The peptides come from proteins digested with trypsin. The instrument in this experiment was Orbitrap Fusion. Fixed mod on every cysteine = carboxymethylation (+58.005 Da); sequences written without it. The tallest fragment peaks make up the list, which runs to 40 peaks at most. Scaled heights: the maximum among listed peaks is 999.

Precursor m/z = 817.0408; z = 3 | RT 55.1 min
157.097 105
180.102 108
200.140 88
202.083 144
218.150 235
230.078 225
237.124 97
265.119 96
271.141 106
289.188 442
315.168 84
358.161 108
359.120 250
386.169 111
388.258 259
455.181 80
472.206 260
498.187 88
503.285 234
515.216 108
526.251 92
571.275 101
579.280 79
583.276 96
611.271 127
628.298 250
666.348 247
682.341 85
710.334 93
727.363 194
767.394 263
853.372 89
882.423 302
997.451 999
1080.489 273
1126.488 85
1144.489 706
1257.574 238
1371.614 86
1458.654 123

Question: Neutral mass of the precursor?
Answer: The expression (m/z − 1.00728) × 3 evaluates to 2448.101 Da.

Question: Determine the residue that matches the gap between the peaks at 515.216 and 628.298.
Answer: The gap amounts to 113.082; the matching residue is leucine or isoleucine (L/I) at residue mass 113.084.

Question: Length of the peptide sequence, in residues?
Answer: A total of 22 residues.

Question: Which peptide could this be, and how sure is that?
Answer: GVNDELVYTSNLM(+15.99)DDTYDVAAK [99%]

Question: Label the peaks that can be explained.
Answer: y9 997.451, y10 1144.489, y3 289.188, y8 882.423, y10-CH4SO 1080.489, y7 767.394, internal-NDEL 472.206, y4 388.258, internal-NDE 359.120, b6 628.298, y6 666.348, y11 1257.574, y2 218.150, y5 503.285, internal-ND 230.078, b7 727.363, internal-SN 202.083, b6-NH3 611.271, y13 1458.654, b4 386.169, internal-DEL 358.161, b5 515.216, b3 271.141, b2 157.097, internal-YT-CO 237.124, internal-YT 265.119, b7-NH3 710.334, y15-NH3^2 853.372, y2-H2O 200.140, b5-NH3 498.187, y12 1371.614, y10-H2O 1126.488, internal-SNL 315.168